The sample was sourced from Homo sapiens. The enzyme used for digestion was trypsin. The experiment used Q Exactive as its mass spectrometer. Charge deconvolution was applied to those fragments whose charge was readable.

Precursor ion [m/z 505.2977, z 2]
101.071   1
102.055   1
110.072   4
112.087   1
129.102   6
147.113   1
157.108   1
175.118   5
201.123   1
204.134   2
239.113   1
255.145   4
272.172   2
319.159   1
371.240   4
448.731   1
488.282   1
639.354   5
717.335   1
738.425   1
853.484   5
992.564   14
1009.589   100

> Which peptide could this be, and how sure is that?
RGAKPEVPR
ID confidence: 99%

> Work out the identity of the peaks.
[(102.055, "Imm-E"), (112.087, "Imm-R-NH3"), (157.108, "y1-H2O"), (175.118, "y1"), (255.145, "y2-NH3"), (272.172, "y2"), (371.240, "y3"), (639.354, "b6"), (738.425, "b7"), (853.484, "y8"), (1009.589, "prec")]

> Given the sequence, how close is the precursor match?
The theoretical value, m/z 505.2987, yields a relative error of -2.0 ppm.

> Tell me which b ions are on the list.
b6 and b7.